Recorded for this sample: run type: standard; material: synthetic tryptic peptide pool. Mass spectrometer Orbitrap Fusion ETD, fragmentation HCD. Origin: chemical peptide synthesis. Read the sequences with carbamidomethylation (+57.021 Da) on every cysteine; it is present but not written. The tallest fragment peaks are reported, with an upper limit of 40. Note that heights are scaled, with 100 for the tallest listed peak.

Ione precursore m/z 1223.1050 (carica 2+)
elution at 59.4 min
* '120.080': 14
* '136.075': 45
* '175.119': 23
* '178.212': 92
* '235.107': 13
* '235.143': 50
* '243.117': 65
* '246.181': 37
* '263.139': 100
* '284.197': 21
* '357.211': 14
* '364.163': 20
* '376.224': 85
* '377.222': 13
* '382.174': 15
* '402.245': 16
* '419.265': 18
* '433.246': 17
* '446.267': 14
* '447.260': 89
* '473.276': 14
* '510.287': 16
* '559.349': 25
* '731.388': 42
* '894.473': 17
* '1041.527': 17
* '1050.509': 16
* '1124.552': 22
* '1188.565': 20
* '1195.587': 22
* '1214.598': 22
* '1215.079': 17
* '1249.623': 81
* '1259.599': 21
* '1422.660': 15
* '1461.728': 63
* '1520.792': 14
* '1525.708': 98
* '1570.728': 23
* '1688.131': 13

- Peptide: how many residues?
  Residues: 22.

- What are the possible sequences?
  YVLAVGSSVFYAM(+15.99)FYGDLAEVK (very high)

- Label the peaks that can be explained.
  120.080 [imm(F)] | 136.075 [imm(Y)] | 235.107 [int YA] | 235.143 [a2] | 246.181 [y2] | 263.139 [b2] | 284.197 [int VLA] | 357.211 [y3-H2O] | 376.224 [b3] | 377.222 [b3 M+1] | 382.174 [int FYA] | 419.265 [a4] | 446.267 [y4] | 447.260 [b4] | 559.349 [y5] | 731.388 [y7] | 894.473 [y8] | 1041.527 [y9] | 1124.552 [y10-CH4SO] | 1188.565 [y10] | 1195.587 [y11-CH4SO] | 1214.598 [precursor-NH3++] | 1259.599 [y11] | 1422.660 [y12]